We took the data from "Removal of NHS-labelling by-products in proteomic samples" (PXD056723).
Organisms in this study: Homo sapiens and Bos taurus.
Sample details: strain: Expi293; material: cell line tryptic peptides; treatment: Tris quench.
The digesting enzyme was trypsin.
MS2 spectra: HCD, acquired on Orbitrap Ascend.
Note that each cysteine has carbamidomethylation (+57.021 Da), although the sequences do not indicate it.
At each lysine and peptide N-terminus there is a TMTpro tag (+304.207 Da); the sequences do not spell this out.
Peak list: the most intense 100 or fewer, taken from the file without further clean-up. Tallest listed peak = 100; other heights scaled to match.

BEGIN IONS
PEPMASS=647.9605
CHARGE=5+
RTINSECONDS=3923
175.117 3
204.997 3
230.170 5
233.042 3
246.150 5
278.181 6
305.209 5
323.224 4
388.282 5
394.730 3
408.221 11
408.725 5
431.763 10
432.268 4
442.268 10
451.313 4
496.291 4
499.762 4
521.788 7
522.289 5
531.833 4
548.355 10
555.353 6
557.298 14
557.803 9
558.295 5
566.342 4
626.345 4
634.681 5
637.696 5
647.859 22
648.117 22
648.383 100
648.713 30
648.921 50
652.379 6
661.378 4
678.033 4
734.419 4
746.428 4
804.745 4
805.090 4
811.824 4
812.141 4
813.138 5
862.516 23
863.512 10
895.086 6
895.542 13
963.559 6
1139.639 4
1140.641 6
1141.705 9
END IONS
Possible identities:
1. HLMELNALDKQEELTPLGVHLAR [0.90]
Calculated mass: 3234.8044 Da
Error: -11.8 ppm
Backbone bonds with an ion: 12 of 22
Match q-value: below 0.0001
Precursor neutral mass: 3234.766 Da
Order not shown by the fragments: M3-E4, L5-N6, L8-Q11, E12-L14, P16-L17, G18-V19, H20-L21
Fragment matches: y1 175.12, y2 246.15, b2^2 278.18, cleaved tag 305.21, b4^2 408.22, b4^2 iso1 408.73, y8^2 431.76, y8^2 iso1 432.27, b1 442.27, y4 496.29, b6^2 521.79, b6^2 iso1 522.29, b2 555.35, b7^2 557.30, b7^2 iso1 557.80, b11^3 634.68, y6 652.38, y8 862.52, y8 iso1 863.51, y9 963.56